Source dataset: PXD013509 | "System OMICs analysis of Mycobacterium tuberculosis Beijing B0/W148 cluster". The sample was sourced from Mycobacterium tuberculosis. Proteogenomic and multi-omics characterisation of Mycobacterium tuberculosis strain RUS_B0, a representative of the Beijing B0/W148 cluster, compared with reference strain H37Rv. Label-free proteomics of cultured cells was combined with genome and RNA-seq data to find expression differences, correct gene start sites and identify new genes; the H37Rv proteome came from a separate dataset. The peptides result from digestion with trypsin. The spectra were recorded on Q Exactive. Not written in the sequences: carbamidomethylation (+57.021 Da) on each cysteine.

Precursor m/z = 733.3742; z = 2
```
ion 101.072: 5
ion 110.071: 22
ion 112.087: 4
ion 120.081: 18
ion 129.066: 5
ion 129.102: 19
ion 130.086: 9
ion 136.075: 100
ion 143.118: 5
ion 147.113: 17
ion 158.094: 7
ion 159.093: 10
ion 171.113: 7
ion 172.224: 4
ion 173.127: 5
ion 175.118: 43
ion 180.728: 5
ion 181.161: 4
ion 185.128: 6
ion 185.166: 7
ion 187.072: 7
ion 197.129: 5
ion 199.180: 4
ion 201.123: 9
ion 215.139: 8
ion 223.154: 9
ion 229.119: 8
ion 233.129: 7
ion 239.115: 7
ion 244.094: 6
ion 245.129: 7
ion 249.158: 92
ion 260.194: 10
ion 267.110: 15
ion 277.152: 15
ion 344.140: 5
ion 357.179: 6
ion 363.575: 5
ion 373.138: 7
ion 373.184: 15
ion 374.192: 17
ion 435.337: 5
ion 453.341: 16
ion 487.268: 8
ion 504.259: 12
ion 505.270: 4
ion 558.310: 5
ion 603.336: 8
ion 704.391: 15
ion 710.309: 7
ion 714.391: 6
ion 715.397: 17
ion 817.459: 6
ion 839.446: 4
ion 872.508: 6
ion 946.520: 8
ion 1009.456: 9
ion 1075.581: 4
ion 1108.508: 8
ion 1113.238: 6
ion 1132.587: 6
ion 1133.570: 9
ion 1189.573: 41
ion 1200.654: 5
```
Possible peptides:
1. YLGGEELTVDEIK (confidence 99%)
Chemical formula: C65H104N14O24; Share of listed intensity explained: 55%; Cleavages seen: 9 of 12; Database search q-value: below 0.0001; From protein: Elongation factor G (fusA, P9WNM7); Location: 234-246
Peak assignments: 147.113 y1, 260.194 y2, 504.259 y4, 603.336 y5, 704.391 y6, 817.459 y7, 946.520 y8, 1132.587 y10, 1189.573 y11, 277.152 b2, 129.102 y1-H2O, 130.086 y1-NH3, 373.184 b4-H2O, 249.158 a2, 143.118 int. LG-CO, 171.113 int. LG, 173.127 int. TV-CO, 187.072 int. GE, 197.129 int. LT-H2O, 201.123 int. TV, 215.139 int. LT, 244.094 int. GGE, 136.075 immonium Y